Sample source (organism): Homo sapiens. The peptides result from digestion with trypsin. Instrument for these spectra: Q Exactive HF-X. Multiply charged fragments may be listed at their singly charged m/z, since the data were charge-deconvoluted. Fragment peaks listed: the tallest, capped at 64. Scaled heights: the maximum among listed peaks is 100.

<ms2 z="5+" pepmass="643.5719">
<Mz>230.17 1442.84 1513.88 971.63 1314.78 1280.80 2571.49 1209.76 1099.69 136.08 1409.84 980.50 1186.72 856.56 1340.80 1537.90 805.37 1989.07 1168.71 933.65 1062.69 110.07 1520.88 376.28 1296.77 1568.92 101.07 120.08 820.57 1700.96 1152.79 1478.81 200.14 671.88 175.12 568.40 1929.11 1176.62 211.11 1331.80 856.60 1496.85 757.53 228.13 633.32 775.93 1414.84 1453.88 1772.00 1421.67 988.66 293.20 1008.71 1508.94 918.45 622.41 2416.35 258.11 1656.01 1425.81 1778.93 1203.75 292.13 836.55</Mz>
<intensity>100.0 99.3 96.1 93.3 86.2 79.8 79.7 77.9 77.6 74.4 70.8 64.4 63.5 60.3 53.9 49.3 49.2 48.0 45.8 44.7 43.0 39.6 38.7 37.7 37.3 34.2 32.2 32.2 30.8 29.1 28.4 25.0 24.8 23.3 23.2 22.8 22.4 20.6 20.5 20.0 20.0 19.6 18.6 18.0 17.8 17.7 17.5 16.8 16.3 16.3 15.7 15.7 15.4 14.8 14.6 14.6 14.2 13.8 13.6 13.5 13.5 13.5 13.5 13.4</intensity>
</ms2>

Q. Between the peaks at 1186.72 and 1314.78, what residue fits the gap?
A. The gap is 128.06, which matches glutamine (Q), residue mass 128.06.

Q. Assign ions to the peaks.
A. y1 376.28 | y3 820.57 | y4 933.65 | y5 1062.69 | y6 1209.76 | y7 1280.80 | y8 1409.84 | y9 1537.90 | y10 1700.96 | y11 1772.00 | b3 757.53 | b4 856.60 | b5 971.63 | b6 1099.69 | b7 1186.72 | b8 1314.78 | b9 1442.84 | b10 1513.88 | y9-NH3 1520.88 | b7-H2O 1168.71 | b8-H2O 1296.77 | b9-NH3 1425.81 | b10-NH3 1496.85 | a9 1414.84 | YQ internal 292.13 | immonium Q 101.07 | immonium F 120.08 | immonium Y 136.08 | tag ion 230.17

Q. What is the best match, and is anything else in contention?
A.
  (tmt)-K(tmt)GIVDQSQQAYQEAFEISK(tmt)K(tmt) | 99%

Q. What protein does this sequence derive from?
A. 14-3-3 protein zeta/delta (YWHAZ, P63104), residues 139 to 158.